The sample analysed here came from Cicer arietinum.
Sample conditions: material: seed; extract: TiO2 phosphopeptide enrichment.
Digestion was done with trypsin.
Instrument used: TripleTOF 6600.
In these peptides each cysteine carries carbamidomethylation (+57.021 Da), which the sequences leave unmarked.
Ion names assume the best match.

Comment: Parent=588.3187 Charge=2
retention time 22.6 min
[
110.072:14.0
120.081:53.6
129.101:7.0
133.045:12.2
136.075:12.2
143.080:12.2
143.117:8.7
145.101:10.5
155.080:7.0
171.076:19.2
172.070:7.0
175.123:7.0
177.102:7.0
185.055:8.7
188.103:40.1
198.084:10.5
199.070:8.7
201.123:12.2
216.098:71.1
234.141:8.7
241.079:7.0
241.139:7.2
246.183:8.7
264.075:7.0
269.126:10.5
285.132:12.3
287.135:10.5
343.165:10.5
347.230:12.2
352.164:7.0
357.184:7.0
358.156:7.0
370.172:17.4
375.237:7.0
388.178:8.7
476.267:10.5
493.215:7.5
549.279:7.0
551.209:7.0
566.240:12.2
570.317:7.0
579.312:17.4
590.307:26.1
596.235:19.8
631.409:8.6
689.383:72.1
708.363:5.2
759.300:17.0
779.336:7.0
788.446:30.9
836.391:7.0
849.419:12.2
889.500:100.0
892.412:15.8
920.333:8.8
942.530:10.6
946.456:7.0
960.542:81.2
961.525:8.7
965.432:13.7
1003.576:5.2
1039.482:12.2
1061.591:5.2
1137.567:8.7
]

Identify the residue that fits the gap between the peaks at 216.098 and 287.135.
Taking the difference yields 71.037, in agreement with alanine (A), residue mass 71.037.

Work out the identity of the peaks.
234.14 y2 +SK, 347.23 y3 +L, 476.27 y4 +E, 590.31 y5 +N, 689.38 y6 +V, 788.45 y7 +V, 889.50 y8 +T, 960.54 y9 +A, 1061.59 y10 +T, 216.10 b2 +NT, 287.14 b3 +A, 388.18 b4 +T, 129.10 y1-H2O, 942.53 y9-H2O, 198.08 b2-H2O, 199.07 b2-NH3, 269.13 b3-H2O, 370.17 b4-H2O, 188.10 a2, 579.31 p-H2O++, 201.12 int. TV

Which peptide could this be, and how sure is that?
{"NTATVVNELSK": "secure, 99%"}

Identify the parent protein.
Uncharacterized protein LOC101492825 (LOC101492825, A0A3Q7Y991), residues 198 to 208.

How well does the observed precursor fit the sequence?
The deviation from the calculated m/z of 588.3170 is +3.0 ppm.

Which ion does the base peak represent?
The peak at m/z 889.500 belongs to y8, i.e. the last 8 residues (TVVNELSK), charge 1+.